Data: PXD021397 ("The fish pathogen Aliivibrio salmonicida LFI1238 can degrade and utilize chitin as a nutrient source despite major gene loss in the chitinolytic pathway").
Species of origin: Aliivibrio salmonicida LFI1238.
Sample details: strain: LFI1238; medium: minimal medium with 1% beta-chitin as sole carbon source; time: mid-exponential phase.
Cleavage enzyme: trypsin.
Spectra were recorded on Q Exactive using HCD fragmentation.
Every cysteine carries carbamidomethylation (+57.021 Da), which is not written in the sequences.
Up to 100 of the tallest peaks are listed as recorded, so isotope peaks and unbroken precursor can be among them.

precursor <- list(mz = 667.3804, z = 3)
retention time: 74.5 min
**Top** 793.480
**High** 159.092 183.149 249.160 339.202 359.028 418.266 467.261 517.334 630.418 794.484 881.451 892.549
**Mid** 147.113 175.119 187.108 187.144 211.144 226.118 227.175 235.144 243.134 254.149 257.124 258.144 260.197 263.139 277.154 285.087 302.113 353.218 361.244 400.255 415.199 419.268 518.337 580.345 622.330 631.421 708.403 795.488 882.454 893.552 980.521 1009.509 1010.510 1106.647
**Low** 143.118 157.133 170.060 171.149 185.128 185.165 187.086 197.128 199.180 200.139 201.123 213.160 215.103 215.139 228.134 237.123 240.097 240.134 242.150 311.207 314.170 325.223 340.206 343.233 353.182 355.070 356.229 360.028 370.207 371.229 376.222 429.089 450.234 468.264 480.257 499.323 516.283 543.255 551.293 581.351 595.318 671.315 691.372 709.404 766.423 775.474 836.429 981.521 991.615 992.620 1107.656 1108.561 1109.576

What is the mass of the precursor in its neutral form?
First m/z − 1.00728, then × 3: 1999.119 Da.

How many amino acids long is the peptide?
18 amino acid residues.

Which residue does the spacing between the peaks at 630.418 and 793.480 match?
The match is tyrosine (Y): gap 163.062, residue mass 163.063.

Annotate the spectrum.
y1 = 147.113; y2 = 260.197; y3 = 361.244; y4 = 418.266; y5 = 517.334; y6 = 630.418; y7 = 793.480; y8 = 892.549; y9 = 991.615; y10 = 1106.647; b3 = 226.118; b4 = 339.202; b5 = 467.261; b6 = 595.318; b7 = 708.403; b9 = 1009.509; y3-H2O = 343.233; y4-H2O = 400.255; y4-NH3^2 = 201.123; y5-H2O = 499.323; y7-H2O = 775.474; b5-NH3 = 450.234; b7-NH3 = 691.372; a4 = 311.207; int PI-CO = 183.149; int IV-CO = 185.165; int DV-CO = 187.108; int TL-CO = 187.144; int TL-H2O = 197.128; int PI = 211.144; int IV = 213.160; int DV = 215.103; int TL = 215.139; int VY-CO = 235.144; int VGT-H2O = 240.134; int IQ = 242.150; int YI-CO = 249.160; int QQ = 257.124; int VGT = 258.144; int VY = 263.139; int YI = 277.154; int WD = 302.113; int DVV = 314.170; int IQQ = 370.207; int IVGT = 371.229; int VYI = 376.222; int LWD = 415.199; int QLWD = 543.255; int PIQQL = 580.345; int PIQQLW = 766.423; Imm-W = 159.092; b4 13C = 340.206; y4 13C = 419.268; b5 13C = 468.264; y5 13C = 518.337; int PIQQL 13C = 581.351; y6 13C = 631.421; b7 13C = 709.404; y7 13C = 794.484; y7 13C2 = 795.488; y8 13C = 893.552; y9 13C = 992.620; b9 13C = 1010.510; y10 13C = 1107.656

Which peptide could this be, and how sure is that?
GAPIQQLWDVVYIVGTLK
Conf.: very strong, 99%